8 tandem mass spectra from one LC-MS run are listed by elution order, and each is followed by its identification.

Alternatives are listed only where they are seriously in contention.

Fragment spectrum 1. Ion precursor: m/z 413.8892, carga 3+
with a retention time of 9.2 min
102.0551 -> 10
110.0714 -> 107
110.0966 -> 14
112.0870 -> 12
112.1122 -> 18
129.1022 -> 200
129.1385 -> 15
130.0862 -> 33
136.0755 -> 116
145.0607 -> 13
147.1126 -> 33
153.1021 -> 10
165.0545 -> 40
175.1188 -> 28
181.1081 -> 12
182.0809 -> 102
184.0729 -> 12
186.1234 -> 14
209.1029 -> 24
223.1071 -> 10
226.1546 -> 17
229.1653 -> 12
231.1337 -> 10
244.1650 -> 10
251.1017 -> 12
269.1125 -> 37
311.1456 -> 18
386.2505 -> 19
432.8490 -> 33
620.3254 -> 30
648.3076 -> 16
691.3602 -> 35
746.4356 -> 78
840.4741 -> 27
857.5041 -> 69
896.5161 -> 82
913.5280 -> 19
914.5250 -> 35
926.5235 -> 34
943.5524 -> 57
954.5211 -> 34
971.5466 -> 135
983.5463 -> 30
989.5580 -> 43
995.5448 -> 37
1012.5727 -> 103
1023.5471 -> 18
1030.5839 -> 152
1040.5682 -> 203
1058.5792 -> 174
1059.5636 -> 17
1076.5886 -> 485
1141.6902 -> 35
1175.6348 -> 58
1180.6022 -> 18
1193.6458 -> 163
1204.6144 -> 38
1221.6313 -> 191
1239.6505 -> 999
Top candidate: RRKSSGGKGGSY [highly likely, 90%]
Elemental formula: C50H86N20O17; Precursor error: -1.8 ppm; Cleavages seen: 4 of 11
Ion assignments:
102.0551 -> 10 (unassigned)
110.0714 -> 107 (unassigned)
110.0966 -> 14 (unassigned)
112.0870 -> 12 (Imm-R-17)
112.1122 -> 18 (unassigned)
129.1022 -> 200 (unassigned)
129.1385 -> 15 (unassigned)
130.0862 -> 33 (unassigned)
136.0755 -> 116 (Imm-Y)
145.0607 -> 13 (unassigned)
147.1126 -> 33 (unassigned)
153.1021 -> 10 (unassigned)
165.0545 -> 40 (unassigned)
175.1188 -> 28 (unassigned)
181.1081 -> 12 (unassigned)
182.0809 -> 102 (y1)
184.0729 -> 12 (unassigned)
186.1234 -> 14 (unassigned)
209.1029 -> 24 (unassigned)
223.1071 -> 10 (unassigned)
226.1546 -> 17 (unassigned)
229.1653 -> 12 (unassigned)
231.1337 -> 10 (unassigned)
244.1650 -> 10 (unassigned)
251.1017 -> 12 (y2-18)
269.1125 -> 37 (y2)
311.1456 -> 18 (unassigned)
386.2505 -> 19 (unassigned)
432.8490 -> 33 (unassigned)
620.3254 -> 30 (precursor^2)
648.3076 -> 16 (unassigned)
691.3602 -> 35 (unassigned)
746.4356 -> 78 (unassigned)
840.4741 -> 27 (b8-17)
857.5041 -> 69 (b8)
896.5161 -> 82 (b9-18)
913.5280 -> 19 (unassigned)
914.5250 -> 35 (b9)
926.5235 -> 34 (unassigned)
943.5524 -> 57 (a10)
954.5211 -> 34 (b10-17)
971.5466 -> 135 (b10)
983.5463 -> 30 (unassigned)
989.5580 -> 43 (unassigned)
995.5448 -> 37 (unassigned)
1012.5727 -> 103 (unassigned)
1023.5471 -> 18 (unassigned)
1030.5839 -> 152 (a11)
1040.5682 -> 203 (b11-18)
1058.5792 -> 174 (b11)
1059.5636 -> 17 (unassigned)
1076.5886 -> 485 (unassigned)
1141.6902 -> 35 (unassigned)
1175.6348 -> 58 (unassigned)
1180.6022 -> 18 (unassigned)
1193.6458 -> 163 (unassigned)
1204.6144 -> 38 (unassigned)
1221.6313 -> 191 (unassigned)
1239.6505 -> 999 (precursor)

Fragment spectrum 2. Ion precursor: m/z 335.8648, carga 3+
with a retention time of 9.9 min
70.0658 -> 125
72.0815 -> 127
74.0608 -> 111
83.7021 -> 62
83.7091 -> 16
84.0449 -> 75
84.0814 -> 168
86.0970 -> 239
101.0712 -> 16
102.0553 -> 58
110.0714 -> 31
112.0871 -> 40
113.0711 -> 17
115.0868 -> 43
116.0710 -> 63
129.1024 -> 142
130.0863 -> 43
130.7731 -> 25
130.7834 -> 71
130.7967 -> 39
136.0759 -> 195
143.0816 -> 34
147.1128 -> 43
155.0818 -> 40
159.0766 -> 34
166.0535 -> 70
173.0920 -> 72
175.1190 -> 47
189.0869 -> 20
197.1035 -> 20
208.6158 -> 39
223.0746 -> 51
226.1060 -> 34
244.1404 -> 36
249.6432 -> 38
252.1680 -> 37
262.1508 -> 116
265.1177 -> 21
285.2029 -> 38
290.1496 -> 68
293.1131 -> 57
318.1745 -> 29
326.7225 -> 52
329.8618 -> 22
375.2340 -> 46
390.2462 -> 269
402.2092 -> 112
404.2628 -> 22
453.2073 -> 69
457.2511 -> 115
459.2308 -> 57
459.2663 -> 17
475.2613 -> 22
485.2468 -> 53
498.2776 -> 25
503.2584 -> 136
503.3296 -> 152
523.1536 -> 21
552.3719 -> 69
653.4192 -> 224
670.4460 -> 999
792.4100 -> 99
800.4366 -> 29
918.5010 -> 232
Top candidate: SRTGTLSRK [almost certain, 99%]
Elemental formula: C40H76N16O14; Precursor error: -0.1 ppm; Cleavages seen: 5 of 8
Ion assignments:
70.0658 -> 125 (unassigned)
72.0815 -> 127 (unassigned)
74.0608 -> 111 (y1^2)
83.7021 -> 62 (unassigned)
83.7091 -> 16 (unassigned)
84.0449 -> 75 (unassigned)
84.0814 -> 168 (Imm-K-17)
86.0970 -> 239 (Imm-L/I)
101.0712 -> 16 (unassigned)
102.0553 -> 58 (unassigned)
110.0714 -> 31 (unassigned)
112.0871 -> 40 (Imm-R-17)
113.0711 -> 17 (unassigned)
115.0868 -> 43 (unassigned)
116.0710 -> 63 (unassigned)
129.1024 -> 142 (y1-18)
130.0863 -> 43 (y1-17)
130.7731 -> 25 (unassigned)
130.7834 -> 71 (unassigned)
130.7967 -> 39 (unassigned)
136.0759 -> 195 (unassigned)
143.0816 -> 34 (unassigned)
147.1128 -> 43 (y1)
155.0818 -> 40 (unassigned)
159.0766 -> 34 (unassigned)
166.0535 -> 70 (unassigned)
173.0920 -> 72 (unassigned)
175.1190 -> 47 (unassigned)
189.0869 -> 20 (unassigned)
197.1035 -> 20 (unassigned)
208.6158 -> 39 (unassigned)
223.0746 -> 51 (unassigned)
226.1060 -> 34 (unassigned)
244.1404 -> 36 (b2)
249.6432 -> 38 (unassigned)
252.1680 -> 37 (y4^2)
262.1508 -> 116 (unassigned)
265.1177 -> 21 (unassigned)
285.2029 -> 38 (y2-18)
290.1496 -> 68 (unassigned)
293.1131 -> 57 (unassigned)
318.1745 -> 29 (unassigned)
326.7225 -> 52 (unassigned)
329.8618 -> 22 (precursor-18^3)
375.2340 -> 46 (unassigned)
390.2462 -> 269 (y3)
402.2092 -> 112 (b4)
404.2628 -> 22 (unassigned)
453.2073 -> 69 (unassigned)
457.2511 -> 115 (unassigned)
459.2308 -> 57 (unassigned)
459.2663 -> 17 (unassigned)
475.2613 -> 22 (a5)
485.2468 -> 53 (b5-18)
498.2776 -> 25 (unassigned)
503.2584 -> 136 (b5)
503.3296 -> 152 (y4)
523.1536 -> 21 (unassigned)
552.3719 -> 69 (unassigned)
653.4192 -> 224 (unassigned)
670.4460 -> 999 (unassigned)
792.4100 -> 99 (unassigned)
800.4366 -> 29 (unassigned)
918.5010 -> 232 (unassigned)

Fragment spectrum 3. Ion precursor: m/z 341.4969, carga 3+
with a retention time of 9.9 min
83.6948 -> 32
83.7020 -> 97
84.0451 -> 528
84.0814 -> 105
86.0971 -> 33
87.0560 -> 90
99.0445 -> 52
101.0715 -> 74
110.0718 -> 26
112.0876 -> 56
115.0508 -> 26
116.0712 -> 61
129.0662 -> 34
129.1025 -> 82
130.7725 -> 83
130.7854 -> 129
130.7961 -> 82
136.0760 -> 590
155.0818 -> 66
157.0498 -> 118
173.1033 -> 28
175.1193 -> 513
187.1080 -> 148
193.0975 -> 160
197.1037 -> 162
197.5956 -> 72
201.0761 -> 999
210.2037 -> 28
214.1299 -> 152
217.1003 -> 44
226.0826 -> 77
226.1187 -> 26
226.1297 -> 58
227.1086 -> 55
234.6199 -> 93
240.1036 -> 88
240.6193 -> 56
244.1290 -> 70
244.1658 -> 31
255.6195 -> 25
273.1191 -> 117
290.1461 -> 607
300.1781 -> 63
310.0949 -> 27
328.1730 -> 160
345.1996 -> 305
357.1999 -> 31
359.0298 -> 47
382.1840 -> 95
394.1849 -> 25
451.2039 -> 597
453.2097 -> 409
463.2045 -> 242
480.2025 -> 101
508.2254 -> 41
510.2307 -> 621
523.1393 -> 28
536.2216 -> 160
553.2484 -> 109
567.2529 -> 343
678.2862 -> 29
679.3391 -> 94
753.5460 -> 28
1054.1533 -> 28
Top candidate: GRNQGGYDR [almost certain, 99%]
Elemental formula: C40H63N17O15; Precursor error: -0.1 ppm; Cleavages seen: 7 of 8
Ion assignments:
83.6948 -> 32 (unassigned)
83.7020 -> 97 (unassigned)
84.0451 -> 528 (Imm-Q-17)
84.0814 -> 105 (unassigned)
86.0971 -> 33 (unassigned)
87.0560 -> 90 (Imm-N)
99.0445 -> 52 (unassigned)
101.0715 -> 74 (Imm-Q)
110.0718 -> 26 (unassigned)
112.0876 -> 56 (Imm-R-17)
115.0508 -> 26 (internal GG)
116.0712 -> 61 (unassigned)
129.0662 -> 34 (unassigned)
129.1025 -> 82 (unassigned)
130.7725 -> 83 (unassigned)
130.7854 -> 129 (unassigned)
130.7961 -> 82 (unassigned)
136.0760 -> 590 (Imm-Y)
155.0818 -> 66 (unassigned)
157.0498 -> 118 (unassigned)
173.1033 -> 28 (unassigned)
175.1193 -> 513 (y1)
187.1080 -> 148 (unassigned)
193.0975 -> 160 (unassigned)
197.1037 -> 162 (b2-17)
197.5956 -> 72 (unassigned)
201.0761 -> 999 (unassigned)
210.2037 -> 28 (unassigned)
214.1299 -> 152 (b2)
217.1003 -> 44 (unassigned)
226.0826 -> 77 (unassigned)
226.1187 -> 26 (unassigned)
226.1297 -> 58 (unassigned)
227.1086 -> 55 (y3^2)
234.6199 -> 93 (unassigned)
240.1036 -> 88 (unassigned)
240.6193 -> 56 (unassigned)
244.1290 -> 70 (unassigned)
244.1658 -> 31 (unassigned)
255.6195 -> 25 (y4^2)
273.1191 -> 117 (y2-17)
290.1461 -> 607 (y2)
300.1781 -> 63 (a3)
310.0949 -> 27 (unassigned)
328.1730 -> 160 (b3)
345.1996 -> 305 (unassigned)
357.1999 -> 31 (unassigned)
359.0298 -> 47 (unassigned)
382.1840 -> 95 (unassigned)
394.1849 -> 25 (unassigned)
451.2039 -> 597 (unassigned)
453.2097 -> 409 (y3)
463.2045 -> 242 (unassigned)
480.2025 -> 101 (unassigned)
508.2254 -> 41 (unassigned)
510.2307 -> 621 (y4)
523.1393 -> 28 (unassigned)
536.2216 -> 160 (unassigned)
553.2484 -> 109 (b6-17)
567.2529 -> 343 (y5)
678.2862 -> 29 (y6-17)
679.3391 -> 94 (unassigned)
753.5460 -> 28 (unassigned)
1054.1533 -> 28 (unassigned)

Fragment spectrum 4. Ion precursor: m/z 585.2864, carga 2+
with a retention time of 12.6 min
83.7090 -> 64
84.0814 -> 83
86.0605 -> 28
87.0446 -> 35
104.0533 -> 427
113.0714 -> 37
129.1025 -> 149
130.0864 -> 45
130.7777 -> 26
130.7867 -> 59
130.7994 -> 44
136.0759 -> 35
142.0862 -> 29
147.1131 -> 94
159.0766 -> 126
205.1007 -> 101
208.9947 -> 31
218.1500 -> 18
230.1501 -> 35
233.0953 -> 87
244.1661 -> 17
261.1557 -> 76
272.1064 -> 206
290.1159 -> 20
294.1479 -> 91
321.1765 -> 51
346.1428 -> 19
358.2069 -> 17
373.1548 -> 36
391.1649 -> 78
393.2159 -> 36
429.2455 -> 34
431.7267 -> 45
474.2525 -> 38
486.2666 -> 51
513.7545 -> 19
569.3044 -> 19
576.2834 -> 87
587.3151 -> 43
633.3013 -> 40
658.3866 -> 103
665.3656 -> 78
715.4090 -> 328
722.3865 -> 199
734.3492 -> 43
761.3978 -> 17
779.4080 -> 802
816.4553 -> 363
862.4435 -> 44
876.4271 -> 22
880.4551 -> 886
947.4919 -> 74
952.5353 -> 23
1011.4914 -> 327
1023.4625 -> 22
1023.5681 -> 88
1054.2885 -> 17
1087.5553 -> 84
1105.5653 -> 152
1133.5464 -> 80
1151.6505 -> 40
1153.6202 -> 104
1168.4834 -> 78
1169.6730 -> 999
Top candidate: GTMTGGGSKVM(+15.99)K [almost certain, 99%]
Elemental formula: C46H84N14O17S2; Precursor error: +0.2 ppm; Cleavages seen: 8 of 11
Ion assignments:
83.7090 -> 64 (unassigned)
84.0814 -> 83 (Imm-K-17)
86.0605 -> 28 (unassigned)
87.0446 -> 35 (unassigned)
104.0533 -> 427 (Imm-M)
113.0714 -> 37 (unassigned)
129.1025 -> 149 (y1-18)
130.0864 -> 45 (y1-17)
130.7777 -> 26 (unassigned)
130.7867 -> 59 (unassigned)
130.7994 -> 44 (unassigned)
136.0759 -> 35 (unassigned)
142.0862 -> 29 (unassigned)
147.1131 -> 94 (y1)
159.0766 -> 126 (b2)
205.1007 -> 101 (internal TM-28)
208.9947 -> 31 (unassigned)
218.1500 -> 18 (unassigned)
230.1501 -> 35 (y2-64)
233.0953 -> 87 (internal TM)
244.1661 -> 17 (unassigned)
261.1557 -> 76 (unassigned)
272.1064 -> 206 (b3-18)
290.1159 -> 20 (b3)
294.1479 -> 91 (y2)
321.1765 -> 51 (unassigned)
346.1428 -> 19 (unassigned)
358.2069 -> 17 (unassigned)
373.1548 -> 36 (b4-18)
391.1649 -> 78 (b4)
393.2159 -> 36 (y3)
429.2455 -> 34 (unassigned)
431.7267 -> 45 (y9-18^2)
474.2525 -> 38 (unassigned)
486.2666 -> 51 (unassigned)
513.7545 -> 19 (unassigned)
569.3044 -> 19 (unassigned)
576.2834 -> 87 (precursor-18^2)
587.3151 -> 43 (unassigned)
633.3013 -> 40 (unassigned)
658.3866 -> 103 (y7-64)
665.3656 -> 78 (y6)
715.4090 -> 328 (y8-64)
722.3865 -> 199 (y7)
734.3492 -> 43 (unassigned)
761.3978 -> 17 (y8-18)
779.4080 -> 802 (y8)
816.4553 -> 363 (y9-64)
862.4435 -> 44 (y9-18)
876.4271 -> 22 (b10)
880.4551 -> 886 (y9)
947.4919 -> 74 (y10-64)
952.5353 -> 23 (unassigned)
1011.4914 -> 327 (y10)
1023.4625 -> 22 (b11)
1023.5681 -> 88 (unassigned)
1054.2885 -> 17 (unassigned)
1087.5553 -> 84 (unassigned)
1105.5653 -> 152 (unassigned)
1133.5464 -> 80 (unassigned)
1151.6505 -> 40 (unassigned)
1153.6202 -> 104 (unassigned)
1168.4834 -> 78 (unassigned)
1169.6730 -> 999 (unassigned)

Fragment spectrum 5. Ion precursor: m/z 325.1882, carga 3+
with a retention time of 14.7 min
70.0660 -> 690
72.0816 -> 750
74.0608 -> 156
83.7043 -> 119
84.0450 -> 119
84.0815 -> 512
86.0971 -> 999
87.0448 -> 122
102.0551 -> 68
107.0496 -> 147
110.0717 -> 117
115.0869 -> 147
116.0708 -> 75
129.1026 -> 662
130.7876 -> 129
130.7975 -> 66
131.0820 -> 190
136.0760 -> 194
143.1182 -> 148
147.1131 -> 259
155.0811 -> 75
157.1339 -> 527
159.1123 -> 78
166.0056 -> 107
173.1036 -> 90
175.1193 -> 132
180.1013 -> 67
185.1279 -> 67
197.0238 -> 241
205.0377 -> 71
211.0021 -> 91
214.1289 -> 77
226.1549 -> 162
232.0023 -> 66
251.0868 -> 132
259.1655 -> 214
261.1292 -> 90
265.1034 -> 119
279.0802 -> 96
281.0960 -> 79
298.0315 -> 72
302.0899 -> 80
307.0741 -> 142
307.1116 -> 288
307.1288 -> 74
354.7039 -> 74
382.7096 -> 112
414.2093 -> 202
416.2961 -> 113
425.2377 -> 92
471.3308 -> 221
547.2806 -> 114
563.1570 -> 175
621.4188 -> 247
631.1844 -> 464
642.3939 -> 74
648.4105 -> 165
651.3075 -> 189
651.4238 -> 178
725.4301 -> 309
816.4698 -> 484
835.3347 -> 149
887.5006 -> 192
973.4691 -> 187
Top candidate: AIM(+15.99)GNPKVK [highly likely, 85%]
Elemental formula: C42H76N12O12S; Precursor error: +0.1 ppm; Cleavages seen: 4 of 8
Ion assignments:
70.0660 -> 690 (Imm-P)
72.0816 -> 750 (Imm-V)
74.0608 -> 156 (y1^2)
83.7043 -> 119 (unassigned)
84.0450 -> 119 (unassigned)
84.0815 -> 512 (Imm-K-17)
86.0971 -> 999 (Imm-L/I)
87.0448 -> 122 (unassigned)
102.0551 -> 68 (unassigned)
107.0496 -> 147 (unassigned)
110.0717 -> 117 (unassigned)
115.0869 -> 147 (unassigned)
116.0708 -> 75 (unassigned)
129.1026 -> 662 (y1-18)
130.7876 -> 129 (unassigned)
130.7975 -> 66 (unassigned)
131.0820 -> 190 (unassigned)
136.0760 -> 194 (unassigned)
143.1182 -> 148 (unassigned)
147.1131 -> 259 (y1)
155.0811 -> 75 (unassigned)
157.1339 -> 527 (a2)
159.1123 -> 78 (unassigned)
166.0056 -> 107 (unassigned)
173.1036 -> 90 (unassigned)
175.1193 -> 132 (unassigned)
180.1013 -> 67 (unassigned)
185.1279 -> 67 (b2)
197.0238 -> 241 (unassigned)
205.0377 -> 71 (unassigned)
211.0021 -> 91 (unassigned)
214.1289 -> 77 (unassigned)
226.1549 -> 162 (unassigned)
232.0023 -> 66 (unassigned)
251.0868 -> 132 (unassigned)
259.1655 -> 214 (unassigned)
261.1292 -> 90 (unassigned)
265.1034 -> 119 (unassigned)
279.0802 -> 96 (unassigned)
281.0960 -> 79 (unassigned)
298.0315 -> 72 (unassigned)
302.0899 -> 80 (unassigned)
307.0741 -> 142 (unassigned)
307.1116 -> 288 (unassigned)
307.1288 -> 74 (unassigned)
354.7039 -> 74 (unassigned)
382.7096 -> 112 (unassigned)
414.2093 -> 202 (unassigned)
416.2961 -> 113 (unassigned)
425.2377 -> 92 (unassigned)
471.3308 -> 221 (y4)
547.2806 -> 114 (unassigned)
563.1570 -> 175 (unassigned)
621.4188 -> 247 (unassigned)
631.1844 -> 464 (unassigned)
642.3939 -> 74 (y6)
648.4105 -> 165 (unassigned)
651.3075 -> 189 (unassigned)
651.4238 -> 178 (unassigned)
725.4301 -> 309 (y7-64)
816.4698 -> 484 (unassigned)
835.3347 -> 149 (unassigned)
887.5006 -> 192 (unassigned)
973.4691 -> 187 (unassigned)

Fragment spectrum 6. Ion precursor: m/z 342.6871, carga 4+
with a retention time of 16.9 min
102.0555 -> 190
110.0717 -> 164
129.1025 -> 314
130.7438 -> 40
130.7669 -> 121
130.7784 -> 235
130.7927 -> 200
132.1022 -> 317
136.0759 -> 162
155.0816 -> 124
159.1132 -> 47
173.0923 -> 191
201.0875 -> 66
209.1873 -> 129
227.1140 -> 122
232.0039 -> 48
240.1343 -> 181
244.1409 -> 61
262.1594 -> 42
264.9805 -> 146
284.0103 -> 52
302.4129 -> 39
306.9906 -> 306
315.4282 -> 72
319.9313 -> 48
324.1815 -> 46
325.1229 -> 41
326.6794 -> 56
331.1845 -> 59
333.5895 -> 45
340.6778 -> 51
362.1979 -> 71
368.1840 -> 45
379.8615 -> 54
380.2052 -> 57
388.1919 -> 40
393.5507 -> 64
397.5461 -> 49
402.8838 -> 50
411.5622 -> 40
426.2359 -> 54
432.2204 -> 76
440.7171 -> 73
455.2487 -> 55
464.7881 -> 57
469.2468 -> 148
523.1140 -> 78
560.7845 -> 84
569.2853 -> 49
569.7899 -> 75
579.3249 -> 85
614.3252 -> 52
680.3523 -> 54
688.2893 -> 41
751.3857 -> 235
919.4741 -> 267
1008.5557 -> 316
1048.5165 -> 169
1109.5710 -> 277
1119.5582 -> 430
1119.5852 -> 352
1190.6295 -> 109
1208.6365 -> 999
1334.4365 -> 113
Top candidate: AEKREHEKEVL [almost certain, 99%]
Elemental formula: C58H98N18O20; Precursor error: -0.9 ppm; Cleavages seen: 6 of 10
Ion assignments:
102.0555 -> 190 (Imm-E)
110.0717 -> 164 (Imm-H)
129.1025 -> 314 (unassigned)
130.7438 -> 40 (unassigned)
130.7669 -> 121 (unassigned)
130.7784 -> 235 (unassigned)
130.7927 -> 200 (unassigned)
132.1022 -> 317 (y1)
136.0759 -> 162 (unassigned)
155.0816 -> 124 (unassigned)
159.1132 -> 47 (unassigned)
173.0923 -> 191 (a2)
201.0875 -> 66 (b2)
209.1873 -> 129 (unassigned)
227.1140 -> 122 (unassigned)
232.0039 -> 48 (unassigned)
240.1343 -> 181 (unassigned)
244.1409 -> 61 (unassigned)
262.1594 -> 42 (unassigned)
264.9805 -> 146 (unassigned)
284.0103 -> 52 (unassigned)
302.4129 -> 39 (unassigned)
306.9906 -> 306 (unassigned)
315.4282 -> 72 (unassigned)
319.9313 -> 48 (unassigned)
324.1815 -> 46 (unassigned)
325.1229 -> 41 (unassigned)
326.6794 -> 56 (unassigned)
331.1845 -> 59 (unassigned)
333.5895 -> 45 (unassigned)
340.6778 -> 51 (unassigned)
362.1979 -> 71 (unassigned)
368.1840 -> 45 (unassigned)
379.8615 -> 54 (b9^3)
380.2052 -> 57 (unassigned)
388.1919 -> 40 (unassigned)
393.5507 -> 64 (unassigned)
397.5461 -> 49 (unassigned)
402.8838 -> 50 (unassigned)
411.5622 -> 40 (unassigned)
426.2359 -> 54 (unassigned)
432.2204 -> 76 (unassigned)
440.7171 -> 73 (b7^2)
455.2487 -> 55 (unassigned)
464.7881 -> 57 (unassigned)
469.2468 -> 148 (unassigned)
523.1140 -> 78 (unassigned)
560.7845 -> 84 (unassigned)
569.2853 -> 49 (b9^2)
569.7899 -> 75 (unassigned)
579.3249 -> 85 (unassigned)
614.3252 -> 52 (b5)
680.3523 -> 54 (unassigned)
688.2893 -> 41 (unassigned)
751.3857 -> 235 (b6)
919.4741 -> 267 (unassigned)
1008.5557 -> 316 (unassigned)
1048.5165 -> 169 (unassigned)
1109.5710 -> 277 (unassigned)
1119.5582 -> 430 (b9-18)
1119.5852 -> 352 (unassigned)
1190.6295 -> 109 (unassigned)
1208.6365 -> 999 (unassigned)
1334.4365 -> 113 (unassigned)

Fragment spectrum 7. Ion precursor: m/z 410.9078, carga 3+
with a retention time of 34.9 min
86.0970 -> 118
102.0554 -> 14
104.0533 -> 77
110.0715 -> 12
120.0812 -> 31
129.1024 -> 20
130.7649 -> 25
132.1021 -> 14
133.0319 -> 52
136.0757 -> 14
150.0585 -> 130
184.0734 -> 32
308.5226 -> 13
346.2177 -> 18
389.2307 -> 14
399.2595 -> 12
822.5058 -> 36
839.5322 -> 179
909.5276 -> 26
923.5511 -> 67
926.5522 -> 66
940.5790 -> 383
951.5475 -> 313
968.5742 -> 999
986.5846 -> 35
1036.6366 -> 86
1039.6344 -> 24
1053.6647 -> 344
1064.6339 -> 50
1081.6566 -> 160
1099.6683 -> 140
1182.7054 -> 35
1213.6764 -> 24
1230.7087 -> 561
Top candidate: RRKRLEEIM [highly likely, 90%]
Elemental formula: C51H95N19O14S; Precursor error: -0.9 ppm; Cleavages seen: 3 of 8
Ion assignments:
86.0970 -> 118 (Imm-L/I)
102.0554 -> 14 (Imm-E)
104.0533 -> 77 (Imm-M)
110.0715 -> 12 (unassigned)
120.0812 -> 31 (unassigned)
129.1024 -> 20 (unassigned)
130.7649 -> 25 (unassigned)
132.1021 -> 14 (unassigned)
133.0319 -> 52 (unassigned)
136.0757 -> 14 (unassigned)
150.0585 -> 130 (y1)
184.0734 -> 32 (unassigned)
308.5226 -> 13 (unassigned)
346.2177 -> 18 (unassigned)
389.2307 -> 14 (unassigned)
399.2595 -> 12 (unassigned)
822.5058 -> 36 (b6-17)
839.5322 -> 179 (b6)
909.5276 -> 26 (unassigned)
923.5511 -> 67 (unassigned)
926.5522 -> 66 (unassigned)
940.5790 -> 383 (a7)
951.5475 -> 313 (b7-17)
968.5742 -> 999 (b7)
986.5846 -> 35 (unassigned)
1036.6366 -> 86 (unassigned)
1039.6344 -> 24 (unassigned)
1053.6647 -> 344 (a8)
1064.6339 -> 50 (b8-17)
1081.6566 -> 160 (b8)
1099.6683 -> 140 (unassigned)
1182.7054 -> 35 (unassigned)
1213.6764 -> 24 (unassigned)
1230.7087 -> 561 (precursor)

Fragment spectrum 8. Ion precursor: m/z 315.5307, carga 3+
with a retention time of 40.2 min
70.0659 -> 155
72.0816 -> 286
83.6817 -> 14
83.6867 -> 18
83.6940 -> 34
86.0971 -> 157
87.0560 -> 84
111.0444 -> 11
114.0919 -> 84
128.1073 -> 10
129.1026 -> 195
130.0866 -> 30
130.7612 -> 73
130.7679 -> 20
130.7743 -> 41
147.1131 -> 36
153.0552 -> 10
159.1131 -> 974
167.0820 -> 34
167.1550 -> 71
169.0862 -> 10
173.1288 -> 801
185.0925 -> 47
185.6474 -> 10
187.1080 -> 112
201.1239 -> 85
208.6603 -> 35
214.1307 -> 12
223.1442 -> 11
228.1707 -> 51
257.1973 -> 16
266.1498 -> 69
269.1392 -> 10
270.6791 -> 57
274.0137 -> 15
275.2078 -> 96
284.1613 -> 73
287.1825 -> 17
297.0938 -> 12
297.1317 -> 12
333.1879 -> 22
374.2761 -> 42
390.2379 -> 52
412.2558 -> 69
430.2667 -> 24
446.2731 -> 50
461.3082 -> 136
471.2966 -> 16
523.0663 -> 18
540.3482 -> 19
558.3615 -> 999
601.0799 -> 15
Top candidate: SVSLPSVKK [almost certain, 99%]
Elemental formula: C42H77N11O13; Precursor error: +0.0 ppm; Cleavages seen: 6 of 8
Ion assignments:
70.0659 -> 155 (Imm-P)
72.0816 -> 286 (Imm-V)
83.6817 -> 14 (unassigned)
83.6867 -> 18 (unassigned)
83.6940 -> 34 (unassigned)
86.0971 -> 157 (Imm-L/I)
87.0560 -> 84 (unassigned)
111.0444 -> 11 (unassigned)
114.0919 -> 84 (unassigned)
128.1073 -> 10 (unassigned)
129.1026 -> 195 (y1-18)
130.0866 -> 30 (y1-17)
130.7612 -> 73 (unassigned)
130.7679 -> 20 (unassigned)
130.7743 -> 41 (unassigned)
147.1131 -> 36 (y1)
153.0552 -> 10 (unassigned)
159.1131 -> 974 (a2)
167.0820 -> 34 (internal PS-18)
167.1550 -> 71 (unassigned)
169.0862 -> 10 (unassigned)
173.1288 -> 801 (internal SL-28)
185.0925 -> 47 (internal PS)
185.6474 -> 10 (unassigned)
187.1080 -> 112 (b2)
201.1239 -> 85 (internal SL)
208.6603 -> 35 (unassigned)
214.1307 -> 12 (unassigned)
223.1442 -> 11 (unassigned)
228.1707 -> 51 (internal VK)
257.1973 -> 16 (y2-18)
266.1498 -> 69 (internal PSV-18)
269.1392 -> 10 (unassigned)
270.6791 -> 57 (y5-18^2)
274.0137 -> 15 (unassigned)
275.2078 -> 96 (y2)
284.1613 -> 73 (internal PSV)
287.1825 -> 17 (unassigned)
297.0938 -> 12 (unassigned)
297.1317 -> 12 (unassigned)
333.1879 -> 22 (unassigned)
374.2761 -> 42 (y3)
390.2379 -> 52 (unassigned)
412.2558 -> 69 (internal PSVK)
430.2667 -> 24 (unassigned)
446.2731 -> 50 (unassigned)
461.3082 -> 136 (y4)
471.2966 -> 16 (unassigned)
523.0663 -> 18 (unassigned)
540.3482 -> 19 (y5-18)
558.3615 -> 999 (y5)
601.0799 -> 15 (unassigned)

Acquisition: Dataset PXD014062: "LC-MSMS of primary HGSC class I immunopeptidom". Species of origin: Homo sapiens. Sample conditions: material: ovarian tumor tissue; clinical group: high-grade serous ovarian carcinoma; extract: MHC class I immunoprecipitated peptides (W6/32). No enzymatic digestion preceded the measurement of these peptides. The spectra were recorded on Q Exactive HF.